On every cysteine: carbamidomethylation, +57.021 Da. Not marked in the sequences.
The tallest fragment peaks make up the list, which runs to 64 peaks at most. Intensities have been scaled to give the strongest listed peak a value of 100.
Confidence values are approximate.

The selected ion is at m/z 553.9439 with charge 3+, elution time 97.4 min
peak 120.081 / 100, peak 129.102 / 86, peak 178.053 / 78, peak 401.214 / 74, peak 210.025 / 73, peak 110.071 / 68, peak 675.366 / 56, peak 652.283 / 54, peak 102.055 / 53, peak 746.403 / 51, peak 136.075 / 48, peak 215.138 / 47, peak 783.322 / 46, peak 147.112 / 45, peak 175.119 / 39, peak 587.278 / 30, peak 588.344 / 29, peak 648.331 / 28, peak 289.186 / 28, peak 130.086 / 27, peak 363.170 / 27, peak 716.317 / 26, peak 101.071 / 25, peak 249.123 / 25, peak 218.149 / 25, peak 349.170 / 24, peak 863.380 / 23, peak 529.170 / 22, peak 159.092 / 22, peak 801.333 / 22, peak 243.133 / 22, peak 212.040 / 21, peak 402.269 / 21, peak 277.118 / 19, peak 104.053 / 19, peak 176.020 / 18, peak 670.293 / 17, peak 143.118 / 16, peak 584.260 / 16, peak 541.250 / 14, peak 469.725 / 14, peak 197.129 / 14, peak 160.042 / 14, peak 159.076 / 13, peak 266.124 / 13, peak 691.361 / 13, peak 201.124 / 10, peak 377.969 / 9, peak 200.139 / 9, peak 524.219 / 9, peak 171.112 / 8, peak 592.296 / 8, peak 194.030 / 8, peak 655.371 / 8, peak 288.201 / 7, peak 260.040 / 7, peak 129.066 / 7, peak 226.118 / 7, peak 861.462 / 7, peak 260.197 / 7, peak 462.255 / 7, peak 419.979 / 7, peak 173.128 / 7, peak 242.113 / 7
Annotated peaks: 101.071 imm Q; 102.055 a(1); 104.053 imm M; 110.071 imm H; 120.081 imm F; 129.102 y(1)-H2O; 130.086 y(1)-NH3; 147.112 y(1); 159.076 int(AS); 200.139 y(2)-H2O; 201.124 y(2)-NH3; 215.138 int(EL-CO); 218.149 y(2); 243.133 int(EL); 249.123 a(2); 266.124 int(QH); 277.118 b(2); 289.186 y(3); 402.269 y(4); 524.219 b(4)-H2O; 541.250 int(FQHQ); 652.283 b(5)-H2O; 670.293 b(5); 675.366 y(7); 746.403 y(8); 783.322 b(6)-H2O; 801.333 b(6)
Ranking:
  EFQHQMLASGELAAK | secure, 99%
Modified residues: none
Monoisotopic mass: 1658.8086 Da
Precursor mass error: +0.7 ppm
Bond coverage: 9 of 14
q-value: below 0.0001
Protein: Methylmalonic aciduria type A homolog, mitochondrial (Mmaa, Q8C7H1)
Residues: 341-355
Taxon: Mus musculus

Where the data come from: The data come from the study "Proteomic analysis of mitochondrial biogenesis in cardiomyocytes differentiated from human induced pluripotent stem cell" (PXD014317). Species listed for the study: Homo sapiens and Mus musculus. Conditions of this sample: material: heart; time: adult (90 days); extract: mitochondria-enriched protein extract. Digested with trypsin. Recorded on Q Exactive.